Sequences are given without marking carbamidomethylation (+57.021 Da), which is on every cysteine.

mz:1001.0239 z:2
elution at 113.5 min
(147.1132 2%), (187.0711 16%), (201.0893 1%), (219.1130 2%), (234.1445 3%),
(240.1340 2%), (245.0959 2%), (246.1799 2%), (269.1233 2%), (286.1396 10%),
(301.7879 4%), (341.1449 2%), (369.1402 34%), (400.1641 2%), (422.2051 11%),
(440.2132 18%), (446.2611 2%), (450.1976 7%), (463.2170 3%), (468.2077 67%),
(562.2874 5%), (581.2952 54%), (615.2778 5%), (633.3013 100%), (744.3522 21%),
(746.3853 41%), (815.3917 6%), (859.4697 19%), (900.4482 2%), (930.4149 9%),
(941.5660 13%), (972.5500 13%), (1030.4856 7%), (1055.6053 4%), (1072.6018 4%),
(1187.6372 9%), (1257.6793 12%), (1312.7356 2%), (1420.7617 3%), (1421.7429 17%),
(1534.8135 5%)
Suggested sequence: [-17.0265]-QAGEVLYADVLLLPNGMSK (high)
Chemical formula: C90H145N21O28S
Calculated monoisotopic mass: 2000.0289 Da
Explained intensity: 84%
Backbone bonds with an ion: 13 of 18
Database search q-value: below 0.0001
Protein: RRM domain-containing protein (SMACR_08294, A0A8S8ZQ09)
Position in protein: 68-86
Observed mass: 2000.033 Da
Order not fixed by the main ion series: Q1-E4, P14-N15, G16-M17
Fragment annotation: y1 at 147.11; int. GE at 187.07; y2 at 234.14; int. PNG at 269.12; int. GEV at 286.14; a4 at 341.14; b4 at 369.14; int. PNGM at 400.16; y4 at 422.21; a5 at 440.21; b5-H2O at 450.20; int. LYAD at 463.22; b5 at 468.21; b6 at 581.30; y6 at 633.30; b7 at 744.35; y7 at 746.39; b8 at 815.39; y8 at 859.47; b9 at 930.41; y9 at 972.55; y12 at 1257.68; y13 at 1420.76

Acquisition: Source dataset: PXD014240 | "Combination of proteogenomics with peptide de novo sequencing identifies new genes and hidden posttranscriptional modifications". Taxon: Sordaria macrospora. Protease used: trypsin.